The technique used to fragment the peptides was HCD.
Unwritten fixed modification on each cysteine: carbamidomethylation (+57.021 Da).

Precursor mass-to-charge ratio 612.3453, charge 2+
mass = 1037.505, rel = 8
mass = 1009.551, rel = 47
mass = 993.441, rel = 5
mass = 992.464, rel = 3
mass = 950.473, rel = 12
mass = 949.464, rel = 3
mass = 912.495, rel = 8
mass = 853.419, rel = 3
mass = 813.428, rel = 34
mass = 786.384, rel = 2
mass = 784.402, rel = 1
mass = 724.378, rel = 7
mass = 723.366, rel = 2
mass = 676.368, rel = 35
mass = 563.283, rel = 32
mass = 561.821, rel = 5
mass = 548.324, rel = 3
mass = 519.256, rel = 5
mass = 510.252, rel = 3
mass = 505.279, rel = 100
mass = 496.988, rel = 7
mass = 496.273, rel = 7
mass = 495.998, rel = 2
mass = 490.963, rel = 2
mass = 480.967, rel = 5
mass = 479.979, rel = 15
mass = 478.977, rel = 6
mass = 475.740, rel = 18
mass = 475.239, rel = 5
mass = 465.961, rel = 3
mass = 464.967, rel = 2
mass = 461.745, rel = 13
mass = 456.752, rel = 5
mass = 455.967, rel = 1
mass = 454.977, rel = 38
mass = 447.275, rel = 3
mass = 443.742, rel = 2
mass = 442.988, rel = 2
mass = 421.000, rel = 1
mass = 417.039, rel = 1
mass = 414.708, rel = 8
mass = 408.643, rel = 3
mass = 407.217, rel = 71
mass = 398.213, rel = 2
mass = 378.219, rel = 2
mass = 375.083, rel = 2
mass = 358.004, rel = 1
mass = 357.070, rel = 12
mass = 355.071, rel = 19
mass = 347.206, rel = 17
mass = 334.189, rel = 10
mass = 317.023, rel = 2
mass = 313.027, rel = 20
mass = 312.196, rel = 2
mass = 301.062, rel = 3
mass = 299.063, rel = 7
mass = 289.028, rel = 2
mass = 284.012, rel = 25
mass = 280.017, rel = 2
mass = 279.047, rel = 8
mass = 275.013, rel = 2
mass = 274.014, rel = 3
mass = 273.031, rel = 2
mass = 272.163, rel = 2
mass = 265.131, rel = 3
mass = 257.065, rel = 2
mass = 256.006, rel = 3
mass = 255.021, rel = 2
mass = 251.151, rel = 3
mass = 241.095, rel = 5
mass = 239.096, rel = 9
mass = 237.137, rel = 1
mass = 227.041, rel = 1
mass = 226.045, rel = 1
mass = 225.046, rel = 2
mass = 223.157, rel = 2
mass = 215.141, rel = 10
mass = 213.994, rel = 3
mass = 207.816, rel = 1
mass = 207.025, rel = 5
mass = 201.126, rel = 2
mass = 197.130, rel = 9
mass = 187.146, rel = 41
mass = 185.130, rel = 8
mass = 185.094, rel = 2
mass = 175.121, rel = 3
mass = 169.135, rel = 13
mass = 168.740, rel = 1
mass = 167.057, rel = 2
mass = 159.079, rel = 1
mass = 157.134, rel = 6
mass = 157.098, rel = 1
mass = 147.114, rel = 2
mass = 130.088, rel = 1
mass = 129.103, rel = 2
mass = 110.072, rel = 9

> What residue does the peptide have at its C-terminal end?
Arginine (R)

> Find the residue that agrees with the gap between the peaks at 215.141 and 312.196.
gap=97.055; residue=proline (P); residue mass=97.053

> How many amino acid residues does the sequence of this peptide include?
11 residues.

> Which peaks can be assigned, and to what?
y9++ = 505.28; y7++ = 407.22; y9 = 1009.55; a2 = 187.15; y6 = 676.37; y7 = 813.43; y5 = 563.28; y3 = 347.21; b2 = 215.14; internal PVH = 334.19; b2-H2O = 197.13; imm H = 110.07; y8 = 912.50; y9-H2O++ = 496.27; y10++ = 561.82; y8++ = 456.75; y1 = 175.12; internal LPVH = 447.28; internal HI = 251.15; b5 = 548.32; internal HI-CO = 223.16; b3 = 312.20; y7-H2O++ = 398.21; internal VH = 237.14

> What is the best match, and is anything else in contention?
TLPVHITDATR, very high

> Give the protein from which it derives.
Protein FAM161B (FAM161B, Q96MY7), residues 450 to 460.

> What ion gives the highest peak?
For m/z 505.279, the assignment is y9++: the last 9 residues (PVHITDATR), charge 2+.